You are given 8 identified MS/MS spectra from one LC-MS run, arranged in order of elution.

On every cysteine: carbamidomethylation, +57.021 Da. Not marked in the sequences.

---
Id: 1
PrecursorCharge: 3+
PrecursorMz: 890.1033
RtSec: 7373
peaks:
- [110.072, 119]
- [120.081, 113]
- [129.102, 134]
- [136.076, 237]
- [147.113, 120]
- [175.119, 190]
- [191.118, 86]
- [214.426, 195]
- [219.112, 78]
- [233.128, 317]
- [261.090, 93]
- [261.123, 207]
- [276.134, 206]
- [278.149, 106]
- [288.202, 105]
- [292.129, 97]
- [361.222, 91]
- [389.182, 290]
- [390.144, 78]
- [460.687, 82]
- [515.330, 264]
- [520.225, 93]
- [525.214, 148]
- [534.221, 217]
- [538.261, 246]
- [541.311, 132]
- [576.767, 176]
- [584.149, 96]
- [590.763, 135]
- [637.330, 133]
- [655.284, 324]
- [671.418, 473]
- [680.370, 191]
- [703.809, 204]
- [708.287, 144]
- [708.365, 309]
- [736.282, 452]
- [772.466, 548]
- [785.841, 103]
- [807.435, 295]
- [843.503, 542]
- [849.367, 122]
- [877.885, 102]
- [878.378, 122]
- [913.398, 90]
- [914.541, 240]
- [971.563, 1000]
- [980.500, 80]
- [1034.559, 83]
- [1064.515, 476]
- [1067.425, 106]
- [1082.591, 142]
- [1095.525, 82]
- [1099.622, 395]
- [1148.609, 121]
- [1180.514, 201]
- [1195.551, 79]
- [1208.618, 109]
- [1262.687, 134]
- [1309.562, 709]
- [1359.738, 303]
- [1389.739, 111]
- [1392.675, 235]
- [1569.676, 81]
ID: MESHNHPSFIEPYQGAATGVGGILR
Confidence in the match: very high, 99%
Mods: none
Monoisotopic mass: 2667.2864 Da
Backbone bonds with an ion: 16 of 24
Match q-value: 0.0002
Residues the ladder does not order: M1-E2, S3-H6, P7-S8, G19-V20, G21-I23
Ion assignments:
ion	m/z
y1+ +R	175.119
y2+ +L	288.202
y5+ +GGI	515.330
y7+ +GV	671.418
y8+ +T	772.466
y9+ +A	843.503
y10+ +A	914.541
y11+ +G	971.563
y12+ +Q	1099.622
y13+ +Y	1262.687
y14+ +P	1359.738
y14++	680.370
b2+ +ME	261.090
b6+	736.282
b8++ +PS	460.687
b9++ +F	534.221
b10+ +I	1180.514
b10++	590.763
b11+ +E	1309.562
b11++	655.284
b12++ +P	703.809
b13+ +Y	1569.676
b14++ +Q	849.367
b15++ +G	877.885
b16++ +A	913.398
y12-NH3+	1082.591
y12-H2O++	541.311
b9-H2O++	525.214
a6+	708.287
internal-PY-CO	233.128
internal-PY	261.123
internal-YQ	292.129
internal-PYQ	389.182
immonium H	110.072
immonium F	120.081
immonium Y	136.076

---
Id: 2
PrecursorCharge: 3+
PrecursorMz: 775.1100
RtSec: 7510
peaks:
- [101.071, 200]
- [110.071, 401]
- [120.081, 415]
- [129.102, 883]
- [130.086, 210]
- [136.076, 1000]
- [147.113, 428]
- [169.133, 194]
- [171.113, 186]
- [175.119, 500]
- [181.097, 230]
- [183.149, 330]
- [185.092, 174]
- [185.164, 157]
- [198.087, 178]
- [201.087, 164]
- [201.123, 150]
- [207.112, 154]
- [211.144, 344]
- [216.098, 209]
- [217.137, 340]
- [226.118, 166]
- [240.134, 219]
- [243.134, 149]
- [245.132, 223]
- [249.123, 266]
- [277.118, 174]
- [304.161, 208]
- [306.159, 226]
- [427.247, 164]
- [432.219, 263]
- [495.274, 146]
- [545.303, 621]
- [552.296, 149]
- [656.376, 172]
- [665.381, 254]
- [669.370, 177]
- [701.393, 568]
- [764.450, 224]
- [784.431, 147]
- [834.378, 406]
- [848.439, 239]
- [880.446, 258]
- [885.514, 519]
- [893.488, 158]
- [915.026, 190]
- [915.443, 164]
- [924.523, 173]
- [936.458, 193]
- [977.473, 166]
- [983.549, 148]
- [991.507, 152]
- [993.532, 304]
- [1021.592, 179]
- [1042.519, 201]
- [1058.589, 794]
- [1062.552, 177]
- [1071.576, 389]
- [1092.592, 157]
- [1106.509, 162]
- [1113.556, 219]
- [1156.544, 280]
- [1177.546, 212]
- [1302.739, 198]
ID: LMIHGLVEKPIVLTM(ox)DELKK
Confidence in the match: very high, 99%
Mods: oxidation on M15
Monoisotopic mass: 2322.3055 Da
Backbone bonds with an ion: 12 of 19
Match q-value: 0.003
Residues the ladder does not order: L1-M2, P10-I11, T14-K19
Ion assignments:
ion	m/z
y1+ +K	147.113
y7+	880.446
y8+ +L	993.532
y9+ +V	1092.592
y11+ +PI	1302.739
y16++	915.026
y17++ +H	983.549
b2+ +LM	245.132
b4+ +IH	495.274
b5+ +G	552.296
b6+ +L	665.381
b7+ +V	764.450
b8+ +E	893.488
b9+ +K	1021.592
y1-H2O+	129.102
y1-NH3+	130.086
y7-NH3++	432.219
a2+	217.137
immonium H	110.071
Probable co-eluting peptide: MPSAVGYQPTLAEEM(ox)GVLQER, charge 3, m/z 774.71; its peaks: y1+ 175.119, y2+ 304.161, y4+ 545.303, y6+ 701.393, b8+ 834.378, y8+ 977.473, y9+ 1106.509, y10+ 1177.546

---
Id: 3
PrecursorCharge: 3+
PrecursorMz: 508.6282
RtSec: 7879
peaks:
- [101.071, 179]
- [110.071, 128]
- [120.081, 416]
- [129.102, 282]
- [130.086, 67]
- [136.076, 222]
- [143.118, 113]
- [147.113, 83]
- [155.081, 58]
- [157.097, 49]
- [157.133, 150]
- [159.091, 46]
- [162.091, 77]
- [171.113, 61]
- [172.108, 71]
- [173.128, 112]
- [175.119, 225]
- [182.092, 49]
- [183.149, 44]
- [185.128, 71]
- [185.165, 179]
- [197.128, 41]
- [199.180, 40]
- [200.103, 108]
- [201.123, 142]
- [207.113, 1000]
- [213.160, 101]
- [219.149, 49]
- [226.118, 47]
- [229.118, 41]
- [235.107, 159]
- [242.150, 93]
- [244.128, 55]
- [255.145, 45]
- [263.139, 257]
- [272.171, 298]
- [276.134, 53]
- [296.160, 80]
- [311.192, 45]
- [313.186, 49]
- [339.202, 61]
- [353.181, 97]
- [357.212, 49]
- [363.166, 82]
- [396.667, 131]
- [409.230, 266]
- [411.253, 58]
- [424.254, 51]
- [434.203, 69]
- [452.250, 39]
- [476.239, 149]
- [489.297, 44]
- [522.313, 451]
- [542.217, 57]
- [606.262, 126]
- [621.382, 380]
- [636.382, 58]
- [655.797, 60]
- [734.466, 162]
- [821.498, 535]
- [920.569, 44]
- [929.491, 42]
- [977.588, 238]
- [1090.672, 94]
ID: SFQALGVSLVIHPR
Confidence in the match: very high, 99%
Mods: none
Monoisotopic mass: 1522.8620 Da
Backbone bonds with an ion: 12 of 13
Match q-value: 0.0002
Residues the ladder does not order: S1-F2
Ion assignments:
ion	m/z
y1+ +R	175.119
y2+ +P	272.171
y3+ +H	409.230
y4+ +I	522.313
y5+ +V	621.382
y5++	311.192
y6+ +L	734.466
y7+ +S	821.498
y7++	411.253
y8+ +V	920.569
y9+ +G	977.588
y9++	489.297
y10+ +L	1090.672
b2+ +SF	235.107
b3+ +Q	363.166
b4+ +A	434.203
y2-NH3+	255.145
y12-H2O++	636.382
a2+	207.113
internal-GV-CO	129.102
internal-LG-CO	143.118
internal-GV	157.097
internal-AL-CO	157.133
internal-LG	171.113
internal-QA-CO	172.108
internal-SL-CO	173.128
internal-AL	185.128
internal-LV-CO	185.165
internal-QA	200.103
internal-SL	201.123
internal-LV	213.160
internal-GVS-H2O	226.118
internal-ALG	242.150
internal-GVS	244.128
internal-FQ	276.134
internal-QAL	313.186
internal-LGVS	357.212
immonium Q	101.071
immonium H	110.071
immonium F	120.081

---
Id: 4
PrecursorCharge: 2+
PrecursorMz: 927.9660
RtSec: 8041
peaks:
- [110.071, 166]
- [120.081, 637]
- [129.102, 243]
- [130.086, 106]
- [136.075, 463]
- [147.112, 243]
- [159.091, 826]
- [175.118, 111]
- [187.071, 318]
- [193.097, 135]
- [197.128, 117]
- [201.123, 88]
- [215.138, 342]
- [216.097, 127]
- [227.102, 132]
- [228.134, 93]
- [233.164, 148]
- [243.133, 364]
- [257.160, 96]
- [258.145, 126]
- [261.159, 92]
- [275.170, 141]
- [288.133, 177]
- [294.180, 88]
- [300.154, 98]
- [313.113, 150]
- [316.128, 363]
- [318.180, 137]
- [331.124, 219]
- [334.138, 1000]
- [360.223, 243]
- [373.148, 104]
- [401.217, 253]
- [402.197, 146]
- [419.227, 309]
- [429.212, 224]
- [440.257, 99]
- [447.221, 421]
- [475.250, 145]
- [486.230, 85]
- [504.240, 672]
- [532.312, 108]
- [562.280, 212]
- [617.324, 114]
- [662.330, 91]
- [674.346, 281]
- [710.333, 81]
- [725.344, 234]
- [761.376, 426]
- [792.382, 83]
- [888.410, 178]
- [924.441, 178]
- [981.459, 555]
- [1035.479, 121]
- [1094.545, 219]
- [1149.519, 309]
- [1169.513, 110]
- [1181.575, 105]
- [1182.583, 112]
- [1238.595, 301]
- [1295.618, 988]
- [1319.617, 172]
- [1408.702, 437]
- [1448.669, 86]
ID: EGFILGGSLGYSGIGGDQK
Confidence in the match: very high, 99%
Mods: none
Monoisotopic mass: 1853.9159 Da
Backbone bonds with an ion: 16 of 18
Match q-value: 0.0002
Residues the ladder does not order: E1-G2, G16-D17
Ion assignments:
ion	m/z
y1+ +K	147.112
y2+ +Q	275.170
y5+ +GGD	504.240
y9+	924.441
y10+ +G	981.459
y14+	1295.618
b2+ +EG	187.071
b3+ +F	334.138
b4+ +I	447.221
b6+ +LG	617.324
b7+ +G	674.346
b8+ +S	761.376
b11+ +LGY	1094.545
b12+ +S	1181.575
b13+ +G	1238.595
b15+ +IG	1408.702
y1-H2O+	129.102
y1-NH3+	130.086
y2-H2O+	257.160
y2-NH3+	258.145
y5-H2O+	486.230
b3-H2O+	316.128
b4-H2O+	429.212
a4+	419.227
internal-SL	201.123
internal-LGG	228.134
internal-FI-CO	233.164
internal-FI	261.159
internal-GFI	318.180
immonium F	120.081
immonium Y	136.075
b12+ isotope	1182.583

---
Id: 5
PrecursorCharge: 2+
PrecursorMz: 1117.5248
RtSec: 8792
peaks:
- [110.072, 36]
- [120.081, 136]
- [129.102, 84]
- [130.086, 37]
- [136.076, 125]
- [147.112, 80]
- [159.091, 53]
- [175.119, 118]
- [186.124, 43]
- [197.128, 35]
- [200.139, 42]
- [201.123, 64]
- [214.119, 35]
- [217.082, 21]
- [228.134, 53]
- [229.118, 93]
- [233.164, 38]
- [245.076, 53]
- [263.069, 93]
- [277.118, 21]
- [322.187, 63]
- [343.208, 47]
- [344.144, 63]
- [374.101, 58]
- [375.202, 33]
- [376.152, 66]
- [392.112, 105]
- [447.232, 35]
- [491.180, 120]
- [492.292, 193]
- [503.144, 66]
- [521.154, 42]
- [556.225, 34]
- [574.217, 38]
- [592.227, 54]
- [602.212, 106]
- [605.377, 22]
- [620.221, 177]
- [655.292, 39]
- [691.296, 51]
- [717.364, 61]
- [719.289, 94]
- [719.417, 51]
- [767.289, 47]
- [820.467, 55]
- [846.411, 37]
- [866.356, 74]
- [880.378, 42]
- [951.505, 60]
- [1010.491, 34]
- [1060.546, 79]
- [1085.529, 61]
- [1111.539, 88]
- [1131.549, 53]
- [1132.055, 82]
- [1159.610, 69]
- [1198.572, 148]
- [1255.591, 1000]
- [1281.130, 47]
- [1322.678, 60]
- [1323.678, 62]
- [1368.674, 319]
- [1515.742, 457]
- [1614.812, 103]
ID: VEM(ox)DEVFIGSCMTNIGLFR
Confidence in the match: high, 90%
Mods: oxidation on M3
Monoisotopic mass: 2233.0217 Da
Backbone bonds with an ion: 16 of 18
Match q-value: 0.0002
Residues the ladder does not order: V1-E2, G16-L17
Ion assignments:
ion	m/z
y1+ +R	175.119
y2+ +F	322.187
y4+ +GL	492.292
y5+ +I	605.377
y6+ +N	719.417
y7+ +T	820.467
y8+ +M	951.505
y9+ +C	1111.539
y10+ +S	1198.572
y11+ +G	1255.591
y12+ +I	1368.674
y13+ +F	1515.742
y14+ +V	1614.812
b2+ +VE	229.118
b3+ +M(ox)	376.152
b4+ +D	491.180
b5+ +E	620.221
b6+ +V	719.289
b7+ +F	866.356
b5-CH4SO+	556.225
b5-H2O+	602.212
b6-CH4SO+	655.292
a2+	201.123
a5+	592.227
a6+	691.296
internal-NI-CO	200.139
internal-DE-CO	217.082
internal-NI	228.134
internal-DE	245.076
internal-M(ox)D	263.069
internal-DEV	344.144
internal-EM(ox)D-H2O	374.101
internal-EM(ox)D	392.112
internal-EM(ox)DE	521.154
immonium F	120.081

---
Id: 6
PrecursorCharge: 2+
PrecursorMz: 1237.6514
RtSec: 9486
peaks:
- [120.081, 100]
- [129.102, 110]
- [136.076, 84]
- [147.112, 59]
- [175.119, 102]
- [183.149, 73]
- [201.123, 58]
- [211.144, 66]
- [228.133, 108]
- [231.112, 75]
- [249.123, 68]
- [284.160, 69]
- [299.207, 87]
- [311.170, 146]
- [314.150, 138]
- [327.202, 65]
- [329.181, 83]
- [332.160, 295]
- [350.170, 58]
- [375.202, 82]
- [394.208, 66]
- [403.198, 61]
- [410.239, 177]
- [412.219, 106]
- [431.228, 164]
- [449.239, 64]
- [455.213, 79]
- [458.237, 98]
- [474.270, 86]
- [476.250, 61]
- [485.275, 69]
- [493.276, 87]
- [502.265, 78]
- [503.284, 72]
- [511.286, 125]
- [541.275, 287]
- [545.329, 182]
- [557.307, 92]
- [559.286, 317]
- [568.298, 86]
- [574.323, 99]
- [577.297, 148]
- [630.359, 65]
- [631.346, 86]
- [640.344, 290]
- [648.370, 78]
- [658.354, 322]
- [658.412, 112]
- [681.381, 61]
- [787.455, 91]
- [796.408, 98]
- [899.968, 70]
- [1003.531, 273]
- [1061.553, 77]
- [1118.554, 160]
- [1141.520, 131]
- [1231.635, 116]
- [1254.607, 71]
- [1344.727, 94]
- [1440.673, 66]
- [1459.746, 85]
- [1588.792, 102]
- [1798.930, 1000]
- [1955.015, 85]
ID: FTTVAGVPIEDLLDSEEIGEIVK
Confidence in the match: very high, 99%
Mods: none
Monoisotopic mass: 2473.2840 Da
Backbone bonds with an ion: 16 of 22
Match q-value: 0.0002
Residues the ladder does not order: F1-T2, P8-I9, S15-E16, G19-V22
Ion assignments:
ion	m/z
y1+ +K	147.112
y5+	545.329
y6+ +I	658.412
y7+ +E	787.455
y9+ +SE	1003.531
y10+ +D	1118.554
y11+ +L	1231.635
y12+ +L	1344.727
y13+ +D	1459.746
y14+ +E	1588.792
y16+ +PI	1798.930
y16++	899.968
y18+ +GV	1955.015
b2+ +FT	249.123
b3+ +T	350.170
b4+ +V	449.239
b6+ +AG	577.297
y1-H2O+	129.102
b2-H2O+	231.112
b3-H2O+	332.160
b4-H2O+	431.228
b5-H2O+	502.265
b6-H2O+	559.286
b7-H2O+	658.354
internal-PI-CO	183.149
internal-TV	201.123
internal-PI	211.144
internal-VAG	228.133
internal-VAGV	327.202
internal-TVAG	329.181
internal-PIED	455.213
internal-PIEDL	568.298
internal-PIEDLL	681.381
immonium F	120.081

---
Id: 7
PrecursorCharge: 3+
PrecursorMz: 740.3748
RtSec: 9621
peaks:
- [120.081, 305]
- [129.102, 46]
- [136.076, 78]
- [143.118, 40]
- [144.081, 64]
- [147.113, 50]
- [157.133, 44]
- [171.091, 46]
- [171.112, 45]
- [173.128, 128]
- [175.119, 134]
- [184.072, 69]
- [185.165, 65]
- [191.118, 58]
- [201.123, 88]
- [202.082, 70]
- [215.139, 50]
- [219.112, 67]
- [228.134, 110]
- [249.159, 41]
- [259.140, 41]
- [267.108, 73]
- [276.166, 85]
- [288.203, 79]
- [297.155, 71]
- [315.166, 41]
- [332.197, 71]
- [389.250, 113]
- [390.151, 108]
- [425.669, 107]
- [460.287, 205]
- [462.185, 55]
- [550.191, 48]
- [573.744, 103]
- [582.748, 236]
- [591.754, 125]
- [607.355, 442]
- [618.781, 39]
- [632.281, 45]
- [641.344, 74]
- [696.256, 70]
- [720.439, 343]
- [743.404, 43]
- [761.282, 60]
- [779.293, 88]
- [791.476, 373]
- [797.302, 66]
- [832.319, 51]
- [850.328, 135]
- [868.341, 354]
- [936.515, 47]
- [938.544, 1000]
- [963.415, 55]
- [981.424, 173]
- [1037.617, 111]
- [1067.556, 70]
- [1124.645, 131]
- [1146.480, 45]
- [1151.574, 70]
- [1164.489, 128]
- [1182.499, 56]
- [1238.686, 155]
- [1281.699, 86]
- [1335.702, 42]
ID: EHGDEQTALNSVFALFALTR
Confidence in the match: very high, 99%
Mods: none
Monoisotopic mass: 2218.1018 Da
Backbone bonds with an ion: 15 of 19
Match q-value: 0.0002
Residues the ladder does not order: E1-H2, G3-Q6
Ion assignments:
ion	m/z
y1+ +R	175.119
y2+ +T	276.166
y3+ +L	389.250
y4+ +A	460.287
y5+ +F	607.355
y6+ +L	720.439
y7+ +A	791.476
y8+ +F	938.544
y9+ +V	1037.617
y10+ +S	1124.645
y11+ +N	1238.686
b2+ +EH	267.108
b6+	696.256
b7+ +T	797.302
b8+ +A	868.341
b9+ +L	981.424
b11+ +NS	1182.499
b11++	591.754
y2-NH3+	259.140
b5-H2O+	550.191
b7-H2O+	779.293
b7-H2O++	390.151
b8-H2O+	850.328
b8-H2O++	425.669
b9-H2O+	963.415
b11-H2O+	1164.489
b11-H2O++	582.748
b12-H2O++	632.281
internal-NS-H2O	184.072
internal-FA-CO	191.118
internal-NS	202.082
internal-LT	215.139
internal-FA	219.112
internal-LN	228.134
internal-LNS-H2O	297.155
internal-LNS	315.166
internal-FAL	332.197
immonium F	120.081

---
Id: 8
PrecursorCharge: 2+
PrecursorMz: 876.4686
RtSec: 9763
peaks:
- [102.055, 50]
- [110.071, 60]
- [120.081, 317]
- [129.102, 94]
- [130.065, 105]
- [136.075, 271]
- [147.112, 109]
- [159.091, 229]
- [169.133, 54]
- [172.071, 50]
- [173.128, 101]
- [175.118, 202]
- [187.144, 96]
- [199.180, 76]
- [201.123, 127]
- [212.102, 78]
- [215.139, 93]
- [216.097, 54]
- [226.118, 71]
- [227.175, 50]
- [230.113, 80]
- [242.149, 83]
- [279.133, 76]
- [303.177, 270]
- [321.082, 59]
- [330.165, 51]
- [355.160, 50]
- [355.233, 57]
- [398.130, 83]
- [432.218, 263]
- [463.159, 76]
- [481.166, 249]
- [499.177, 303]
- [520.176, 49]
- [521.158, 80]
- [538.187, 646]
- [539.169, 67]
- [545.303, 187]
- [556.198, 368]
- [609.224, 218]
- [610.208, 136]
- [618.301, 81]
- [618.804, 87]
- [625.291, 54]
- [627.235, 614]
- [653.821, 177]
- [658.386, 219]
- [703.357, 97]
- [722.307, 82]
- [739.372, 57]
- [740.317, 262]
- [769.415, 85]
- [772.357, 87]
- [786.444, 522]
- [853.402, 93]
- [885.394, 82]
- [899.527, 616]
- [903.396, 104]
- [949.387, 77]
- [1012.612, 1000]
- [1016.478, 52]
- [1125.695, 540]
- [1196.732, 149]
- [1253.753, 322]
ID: (pyro)-QDGNTGAILIQLLEQR
Confidence in the match: very high, 99%
Mods: cyclisation to pyroglutamate on the N-terminus
Monoisotopic mass: 1750.9214 Da
Backbone bonds with an ion: 12 of 15
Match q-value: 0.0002
Residues the ladder does not order: Q1-N4
Ion assignments:
ion	m/z
y1+ +R	175.118
y2+ +Q	303.177
y3+ +E	432.218
y4+ +L	545.303
y5+ +L	658.386
y6+ +Q	786.444
y7+ +I	899.527
y8+ +L	1012.612
y9+ +I	1125.695
y10+ +A	1196.732
y11+ +G	1253.753
b4+	398.130
b5+ +T	499.177
b6+ +G	556.198
b7+ +A	627.235
b8+ +I	740.317
b9+ +L	853.402
y6-NH3+	769.415
b5-H2O+	481.166
b6-H2O+	538.187
b6-NH3+	539.169
b7-H2O+	609.224
b7-NH3+	610.208
b8-H2O+	722.307
internal-GN	172.071
internal-IL-CO	199.180
internal-TGA-H2O	212.102
internal-NT	216.097
internal-IL	227.175
internal-TGA	230.113
internal-IQ	242.149
internal-LIQ	355.233
immonium E	102.055

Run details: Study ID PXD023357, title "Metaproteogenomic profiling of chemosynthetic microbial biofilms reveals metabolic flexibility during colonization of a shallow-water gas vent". Conditions of this sample: organism: microbial mat metagenome (Epsilon- and Gammaproteobacteria); material: filamentous microbial biofilm; setting: shallow-water marine gas vent, about 3 m depth; extract: total protein, Laemmli buffer and urea, in-gel trypsin digest; method: label-free nanoLC-MS/MS, C18, Q Exactive HF, data-dependent acquisition. The peptides result from digestion with trypsin.